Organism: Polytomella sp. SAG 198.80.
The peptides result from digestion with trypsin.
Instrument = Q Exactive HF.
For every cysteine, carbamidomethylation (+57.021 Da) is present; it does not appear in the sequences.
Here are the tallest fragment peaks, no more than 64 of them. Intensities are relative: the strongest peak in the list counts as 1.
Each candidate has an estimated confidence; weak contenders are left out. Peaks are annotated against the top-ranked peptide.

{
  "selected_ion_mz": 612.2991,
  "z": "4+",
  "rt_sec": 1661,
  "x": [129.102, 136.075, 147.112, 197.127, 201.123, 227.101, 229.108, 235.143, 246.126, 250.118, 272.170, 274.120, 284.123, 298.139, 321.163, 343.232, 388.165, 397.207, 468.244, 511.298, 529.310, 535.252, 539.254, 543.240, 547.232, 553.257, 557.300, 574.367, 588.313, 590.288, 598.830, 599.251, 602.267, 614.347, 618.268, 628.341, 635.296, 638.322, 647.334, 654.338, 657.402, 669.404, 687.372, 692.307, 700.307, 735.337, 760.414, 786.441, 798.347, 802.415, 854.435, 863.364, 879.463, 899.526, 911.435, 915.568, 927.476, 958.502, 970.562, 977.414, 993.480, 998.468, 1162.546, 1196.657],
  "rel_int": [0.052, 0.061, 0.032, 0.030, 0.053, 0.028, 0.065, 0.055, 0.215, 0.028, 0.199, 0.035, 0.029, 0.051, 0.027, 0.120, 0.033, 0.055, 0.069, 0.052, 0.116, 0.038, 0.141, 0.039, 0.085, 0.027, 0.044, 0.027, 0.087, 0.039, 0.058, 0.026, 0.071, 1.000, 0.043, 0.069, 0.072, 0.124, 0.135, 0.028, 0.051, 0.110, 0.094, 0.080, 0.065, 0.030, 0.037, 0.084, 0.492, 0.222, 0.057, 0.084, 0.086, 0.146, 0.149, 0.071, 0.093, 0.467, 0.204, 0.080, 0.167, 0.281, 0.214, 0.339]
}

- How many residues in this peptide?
  Its length is 20 residues.

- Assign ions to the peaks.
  {"129.102": "y1-H2O", "136.075": "immonium Y", "147.112": "y1", "246.126": "a2", "274.120": "b2", "298.139": "int(PEA)", "343.232": "y3", "388.165": "b3", "511.298": "y4-H2O", "529.310": "y4", "543.240": "b9-H2O 2+", "557.300": "int(LEKW)", "598.830": "y10 2+", "657.402": "y5", "786.441": "y6", "899.526": "y7", "970.562": "y8", "1196.657": "y10"}

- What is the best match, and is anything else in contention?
  CLNYTNHTVM[Oxidation]PEALEKWPVK (confidence 0.99)